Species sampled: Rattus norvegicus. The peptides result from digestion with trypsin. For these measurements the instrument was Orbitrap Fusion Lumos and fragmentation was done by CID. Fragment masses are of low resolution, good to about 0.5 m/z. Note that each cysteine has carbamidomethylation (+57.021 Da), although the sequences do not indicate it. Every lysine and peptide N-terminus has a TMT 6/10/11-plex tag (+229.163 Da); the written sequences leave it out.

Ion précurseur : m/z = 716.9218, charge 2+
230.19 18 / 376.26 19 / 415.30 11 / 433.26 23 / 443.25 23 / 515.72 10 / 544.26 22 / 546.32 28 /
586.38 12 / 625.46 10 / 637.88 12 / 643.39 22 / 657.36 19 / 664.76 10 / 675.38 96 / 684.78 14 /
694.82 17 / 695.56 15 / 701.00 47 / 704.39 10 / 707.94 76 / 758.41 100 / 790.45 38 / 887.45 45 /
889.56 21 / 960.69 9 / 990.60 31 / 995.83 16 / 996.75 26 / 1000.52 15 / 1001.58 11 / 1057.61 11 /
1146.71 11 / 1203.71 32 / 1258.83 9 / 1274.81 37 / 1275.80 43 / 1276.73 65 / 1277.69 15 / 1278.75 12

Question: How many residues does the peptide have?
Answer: It contains 10 residues.

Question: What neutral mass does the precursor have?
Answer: 1431.829 Da, from (m/z − 1.00728) × 2.

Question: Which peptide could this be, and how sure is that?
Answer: {"GGVTVDELGK": "almost certain, 99%"}

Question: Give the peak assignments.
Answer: 376.26 -> y1; 433.26 -> y2; 546.32 -> y3; 675.38 -> y4; 790.45 -> y5; 889.56 -> y6; 990.60 -> y7; 1146.71 -> y9; 443.25 -> b3; 544.26 -> b4; 643.39 -> b5; 758.41 -> b6; 887.45 -> b7; 1000.52 -> b8; 1057.61 -> b9; 657.36 -> y4-H2O; 625.46 -> b5-H2O; 415.30 -> a3 or y2-H2O; 707.94 -> precursor-H2O 2+; 1001.58 -> b8 13C

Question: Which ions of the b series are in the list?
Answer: b3, b4, b5, b6, b7, b8 and b9.